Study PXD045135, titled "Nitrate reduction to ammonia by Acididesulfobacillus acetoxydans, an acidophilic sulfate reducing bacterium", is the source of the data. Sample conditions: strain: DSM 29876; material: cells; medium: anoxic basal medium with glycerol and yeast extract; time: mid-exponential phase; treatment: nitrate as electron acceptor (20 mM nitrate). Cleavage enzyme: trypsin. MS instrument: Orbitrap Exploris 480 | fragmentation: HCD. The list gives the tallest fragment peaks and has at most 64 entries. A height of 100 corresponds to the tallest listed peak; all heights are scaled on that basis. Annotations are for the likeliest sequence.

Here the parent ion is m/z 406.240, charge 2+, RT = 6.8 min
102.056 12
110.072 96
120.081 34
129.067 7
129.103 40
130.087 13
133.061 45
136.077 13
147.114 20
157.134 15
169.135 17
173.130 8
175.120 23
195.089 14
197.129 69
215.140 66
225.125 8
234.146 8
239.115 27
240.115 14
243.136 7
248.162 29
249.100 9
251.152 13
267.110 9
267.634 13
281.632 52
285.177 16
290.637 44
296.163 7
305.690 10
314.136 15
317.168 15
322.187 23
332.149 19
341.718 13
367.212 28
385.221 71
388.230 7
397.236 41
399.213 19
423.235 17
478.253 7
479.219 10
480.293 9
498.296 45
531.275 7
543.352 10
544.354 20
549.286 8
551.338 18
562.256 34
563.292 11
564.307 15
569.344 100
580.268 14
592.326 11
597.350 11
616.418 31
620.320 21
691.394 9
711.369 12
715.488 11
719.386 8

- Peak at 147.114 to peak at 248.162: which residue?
  Here the gap is 101.048, a match for threonine (T) with its residue mass of 101.048.

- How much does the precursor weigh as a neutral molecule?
  810.465 Da, i.e. (m/z − 1.00728) × 2.

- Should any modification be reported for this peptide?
  No modification to report.

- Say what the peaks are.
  {"y1+": 147.114, "y2+": 248.162, "y3+": 385.221, "y5+": 569.344, "y5++": 285.177, "y6++": 341.718, "b2+": 243.136, "y1-H2O+": 129.103, "y1-NH3+": 130.087, "y3-H2O+": 367.212, "y4-H2O+": 480.293, "y5-H2O+": 551.338, "b2-H2O+": 225.125, "b3-H2O+": 296.163, "a1+": 102.056, "a2+": 215.140, "p-H2O++": 397.236, "internal-HT": 239.115, "internal-IH": 251.152, "internal-AIH": 322.187, "internal-AIHT": 423.235, "imm(H)": 110.072}

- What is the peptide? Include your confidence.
  ELAIHTK (99%)
Apparently also in the isolation window: RAGYTAVVSHR/3 at m/z 406.23, with y1+ 175.120, y3+ 399.213, y5+ 597.350, b6+ 620.320, b7+ 719.386